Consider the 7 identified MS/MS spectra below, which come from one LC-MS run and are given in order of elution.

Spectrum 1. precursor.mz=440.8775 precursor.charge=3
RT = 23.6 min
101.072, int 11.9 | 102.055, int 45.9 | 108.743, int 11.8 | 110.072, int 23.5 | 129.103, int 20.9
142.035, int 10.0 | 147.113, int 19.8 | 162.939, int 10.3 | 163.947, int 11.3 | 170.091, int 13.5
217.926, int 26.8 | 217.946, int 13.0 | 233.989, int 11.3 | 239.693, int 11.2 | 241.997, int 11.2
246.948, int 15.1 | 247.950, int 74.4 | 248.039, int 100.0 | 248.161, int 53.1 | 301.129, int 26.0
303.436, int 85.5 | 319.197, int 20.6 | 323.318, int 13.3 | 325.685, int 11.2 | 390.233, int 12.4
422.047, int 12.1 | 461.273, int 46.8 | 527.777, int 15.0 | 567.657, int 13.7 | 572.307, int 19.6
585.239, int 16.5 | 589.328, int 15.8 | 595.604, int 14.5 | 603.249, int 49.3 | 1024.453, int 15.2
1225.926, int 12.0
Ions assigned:
147.113  y1 +K
248.161  y2 +T
319.197  y3 +A
390.233  y4 +A
461.273  y5 +A
589.328  y6 +Q
301.129  b2 +YH
603.249  b6
129.103  y1-H2O
572.307  y6-NH3
585.239  b6-H2O
101.072  immonium Q
102.055  immonium E
110.072  immonium H
Best hit: YHGSSAEQAAATK
Estimated probability: 0.99
Mods: none | Source protein: Exoribonuclease phosphorolytic domain-containing protein (Dvir\GJ23674, B4LWE8)

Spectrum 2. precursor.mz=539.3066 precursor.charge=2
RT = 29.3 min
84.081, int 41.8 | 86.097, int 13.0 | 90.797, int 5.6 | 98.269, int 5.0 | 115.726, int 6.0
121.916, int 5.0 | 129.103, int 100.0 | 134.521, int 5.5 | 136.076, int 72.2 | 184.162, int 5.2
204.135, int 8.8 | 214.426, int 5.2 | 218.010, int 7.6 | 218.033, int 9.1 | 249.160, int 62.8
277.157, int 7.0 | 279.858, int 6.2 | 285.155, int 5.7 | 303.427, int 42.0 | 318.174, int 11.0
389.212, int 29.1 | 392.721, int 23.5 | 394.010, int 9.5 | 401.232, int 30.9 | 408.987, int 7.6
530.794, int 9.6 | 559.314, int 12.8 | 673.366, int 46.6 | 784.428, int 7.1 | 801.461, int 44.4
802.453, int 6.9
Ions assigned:
204.135  y2 +GK
318.174  y3 +N
389.212  y4 +A
559.314  y6 +AV
673.366  y7 +N
801.461  y8 +K
401.232  y8++
277.157  b2 +YL
129.103  y1-H2O
784.428  y8-NH3
392.721  y8-NH3++
249.160  a2
530.794  precursor-NH3++
285.155  NAV internal
84.081  immonium K-NH3
86.097  immonium L/I
136.076  immonium Y
Best hit: YLKNAVANGK
Estimated probability: 0.99
Mods: none

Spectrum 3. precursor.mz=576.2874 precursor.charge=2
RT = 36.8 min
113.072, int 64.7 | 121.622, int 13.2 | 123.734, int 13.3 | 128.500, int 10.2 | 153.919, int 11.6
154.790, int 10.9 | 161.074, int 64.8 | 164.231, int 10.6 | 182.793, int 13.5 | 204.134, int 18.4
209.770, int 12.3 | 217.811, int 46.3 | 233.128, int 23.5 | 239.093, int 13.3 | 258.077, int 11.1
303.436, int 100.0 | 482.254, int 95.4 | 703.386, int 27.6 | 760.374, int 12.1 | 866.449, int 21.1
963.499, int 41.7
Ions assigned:
204.134  y2 +GK
703.386  y6
866.449  y7 +Y
963.499  y8 +P
482.254  y8++
161.074  a2
760.374  PYKAYH internal
Best hit: GMPYKAYHGK
Estimated probability: 0.90
Mods: none | Source protein: Large ribosomal subunit protein eL21 (Dvir\GJ15013, B4LQQ0)

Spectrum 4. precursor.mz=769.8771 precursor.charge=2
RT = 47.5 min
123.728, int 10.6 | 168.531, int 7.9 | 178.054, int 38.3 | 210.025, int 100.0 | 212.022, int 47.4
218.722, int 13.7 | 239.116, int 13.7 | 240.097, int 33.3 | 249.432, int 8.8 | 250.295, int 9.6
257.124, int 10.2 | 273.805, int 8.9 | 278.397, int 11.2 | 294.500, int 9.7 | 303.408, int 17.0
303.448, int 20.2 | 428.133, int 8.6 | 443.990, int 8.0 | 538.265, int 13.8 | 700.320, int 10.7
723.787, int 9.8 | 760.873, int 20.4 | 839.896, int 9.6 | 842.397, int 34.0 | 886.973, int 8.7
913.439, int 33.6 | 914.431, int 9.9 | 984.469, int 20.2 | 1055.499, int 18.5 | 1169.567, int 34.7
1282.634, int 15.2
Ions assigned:
700.320  y5
842.397  y7 +AA
913.439  y8 +A
984.469  y9 +A
1055.499  y10 +A
1169.567  y11 +N
1282.634  y12 +L
257.124  b2 +QQ
239.116  b2-H2O
240.097  b2-NH3
538.265  b5-NH3
760.873  precursor-H2O++
Best hit: QQLNAAAAAHEMQR
Estimated probability: 0.99
Mods: none | Source protein: SANT domain-containing protein (Dvir\GJ16605, A0A0Q9W733)

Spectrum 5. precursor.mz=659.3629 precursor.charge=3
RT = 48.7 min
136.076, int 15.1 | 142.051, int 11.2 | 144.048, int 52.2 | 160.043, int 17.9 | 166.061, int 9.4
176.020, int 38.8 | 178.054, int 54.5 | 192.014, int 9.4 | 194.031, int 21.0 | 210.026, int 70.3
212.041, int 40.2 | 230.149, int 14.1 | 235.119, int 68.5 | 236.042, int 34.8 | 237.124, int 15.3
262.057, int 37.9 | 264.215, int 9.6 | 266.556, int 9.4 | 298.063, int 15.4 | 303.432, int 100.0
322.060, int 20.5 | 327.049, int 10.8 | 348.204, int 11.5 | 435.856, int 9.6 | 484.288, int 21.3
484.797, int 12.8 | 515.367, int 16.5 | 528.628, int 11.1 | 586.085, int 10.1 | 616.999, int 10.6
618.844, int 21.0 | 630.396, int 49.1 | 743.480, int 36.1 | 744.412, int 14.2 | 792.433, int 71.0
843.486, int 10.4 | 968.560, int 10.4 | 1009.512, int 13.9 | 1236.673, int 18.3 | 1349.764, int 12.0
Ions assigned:
515.367  y4
630.396  y5 +D
743.480  y6 +L
484.288  y8++ +SH
1236.673  y11 +GPD
618.844  y11++
1349.764  y12 +I
792.433  y14++ +PH
528.628  y14+++
1009.512  b9
237.124  a2
348.204  PHI internal
136.076  immonium Y
Best hit: YTKPHIGPDSHLDLVRK
Estimated probability: 0.90
Mods: none | Source protein: Exosome complex component 10 homolog (Dvir\GJ23053, B4M173)

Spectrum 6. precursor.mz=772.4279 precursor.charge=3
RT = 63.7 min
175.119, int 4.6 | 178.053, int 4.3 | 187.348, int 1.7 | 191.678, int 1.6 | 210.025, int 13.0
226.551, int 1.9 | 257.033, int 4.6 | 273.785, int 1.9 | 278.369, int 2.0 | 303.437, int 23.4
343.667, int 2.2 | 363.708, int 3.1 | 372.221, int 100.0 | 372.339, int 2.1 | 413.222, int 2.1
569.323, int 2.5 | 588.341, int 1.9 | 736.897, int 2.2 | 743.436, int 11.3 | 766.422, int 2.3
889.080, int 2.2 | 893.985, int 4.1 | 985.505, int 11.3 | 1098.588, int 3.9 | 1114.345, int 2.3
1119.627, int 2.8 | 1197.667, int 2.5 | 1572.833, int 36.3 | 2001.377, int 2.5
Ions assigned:
175.119  y1 +R
743.436  y6
372.221  y6++
766.422  y13++
893.985  y16++ +PTG
985.505  b10
1098.588  b11 +L
1197.667  b12 +V
1572.833  b15 +FID
363.708  y6-NH3++
413.222  PMAL internal
569.323  PMALR internal
Best hit: SSVRVPTGSNLVFIDPMALRR
Estimated probability: 0.90
Mods: none | Source protein: HECT-type E3 ubiquitin transferase (Dvir\GJ11179, B4MC97)

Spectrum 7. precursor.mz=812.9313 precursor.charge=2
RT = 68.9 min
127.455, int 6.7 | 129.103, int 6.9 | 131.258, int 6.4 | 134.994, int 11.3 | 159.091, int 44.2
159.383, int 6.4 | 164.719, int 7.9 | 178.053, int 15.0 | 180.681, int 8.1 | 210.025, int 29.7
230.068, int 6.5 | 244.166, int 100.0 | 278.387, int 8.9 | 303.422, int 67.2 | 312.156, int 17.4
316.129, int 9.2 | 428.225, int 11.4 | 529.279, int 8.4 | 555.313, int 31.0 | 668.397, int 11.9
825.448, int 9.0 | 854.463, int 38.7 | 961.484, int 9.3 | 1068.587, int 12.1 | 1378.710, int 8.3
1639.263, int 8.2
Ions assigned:
244.166  y2 +PK
555.313  y5 +PVD
668.397  y6 +L
854.463  y8 +GE
1068.587  y10 +TL
428.225  b4
129.103  y1-H2O
312.156  PVD internal
316.129  WE internal
159.091  immonium W
Best hit: AGLWETLGELPVDPK
Estimated probability: 0.90
Mods: none | Source protein: Uncharacterized protein (Dvir\GJ22643, B4LZT7)

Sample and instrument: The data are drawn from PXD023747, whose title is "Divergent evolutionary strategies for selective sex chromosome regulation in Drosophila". Taxon: Drosophila virilis. The study asks how the dosage compensation complex selects X-chromosome binding sites in Drosophila virilis compared with D. melanogaster. FLAG-tagged virilis MSL2 was affinity-purified and its interacting proteins identified by label-free mass spectrometry against FLAG-only control pull-downs, with 4 biological replicates each. The sample: treatment: FLAG-only control pull-down; extract: anti-FLAG affinity purification, on-bead tryptic digest. Digestion of the proteins employed trypsin. MS2 spectra: HCD, acquired on Q Exactive HF.